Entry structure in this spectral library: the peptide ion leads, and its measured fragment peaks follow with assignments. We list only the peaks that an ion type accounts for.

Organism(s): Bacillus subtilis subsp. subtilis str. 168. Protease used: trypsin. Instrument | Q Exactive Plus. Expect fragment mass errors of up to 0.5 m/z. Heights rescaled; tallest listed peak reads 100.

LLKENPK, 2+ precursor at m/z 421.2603
(129.14 9%) (y1-H2O)
(199.17 20%) (a2)
(226.26 5%) (y2-H2O)
(227.16 9%) (b2)
(308.29 23%) (y5++)
(358.17 4%) (y3)
(364.86 30%) (y6++)
(466.36 2%) (b4-H2O)
(469.28 9%) (y4-H2O)
(470.37 2%) (y4-H2O iso1)
(484.43 4%) (b4)
(487.25 30%) (y4)
(488.29 6%) (y4 iso1)
(597.34 10%) (y5-H2O)
(598.30 12%) (b5 or y5-NH3)
(615.41 100%) (y5)
(616.41 25%) (y5 iso1)
(695.51 2%) (b6)
(728.44 11%) (y6)
(729.50 3%) (y6 iso1)
Est. probability: 99%

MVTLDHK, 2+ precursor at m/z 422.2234
(147.11 2%) (y1)
(203.15 39%) (a2)
(231.05 21%) (b2)
(266.16 10%) (y2-H2O)
(284.22 14%) (y2)
(307.24 2%) (y5++)
(332.25 5%) (b3)
(356.75 3%) (y6++)
(494.36 3%) (y4-H2O)
(512.30 9%) (y4)
(513.43 2%) (y4 iso1)
(542.33 5%) (b5-H2O)
(560.31 4%) (b5)
(613.44 100%) (y5)
(614.47 24%) (y5 iso1)
(679.30 2%) (b6-H2O)
(694.41 4%) (y6-H2O)
(697.38 3%) (b6)
(712.50 12%) (y6)
(713.54 5%) (y6 iso1)
Est. probability: 95%

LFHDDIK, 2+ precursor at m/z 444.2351
(129.06 6%) (y1-H2O)
(147.09 5%) (y1)
(233.13 9%) (a2)
(242.16 7%) (y2-H2O)
(260.19 61%) (y2)
(314.22 16%) (y5++)
(387.72 6%) (y6++)
(398.38 6%) (b3)
(490.42 6%) (y4)
(491.39 1%) (y4 iso1)
(513.33 2%) (b4)
(609.39 3%) (y5-H2O)
(627.53 50%) (y5)
(628.37 100%) (b5)
(629.42 25%) (b5 iso1)
(741.42 6%) (b6)
(742.36 1%) (b6 iso1)
(774.38 4%) (y6)
Est. probability: 99%

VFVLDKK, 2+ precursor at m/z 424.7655
(120.06 5%) (immonium F)
(129.07 10%) (y1-H2O)
(147.01 8%) (y1)
(219.00 33%) (a2)
(246.99 44%) (b2)
(257.13 12%) (y2-H2O)
(275.23 56%) (y2)
(328.27 5%) (b3-H2O)
(346.02 12%) (b3)
(375.43 19%) (y6++)
(390.30 11%) (y3)
(459.28 5%) (b4)
(503.30 26%) (y4)
(504.40 8%) (y4 iso1)
(546.24 5%) (a5)
(574.24 39%) (b5)
(575.31 12%) (b5 iso1)
(584.42 6%) (y5-H2O)
(602.40 100%) (y5)
(603.36 27%) (y5 iso1)
(749.52 10%) (y6)
(750.47 6%) (y6 iso1)
Est. probability: 99%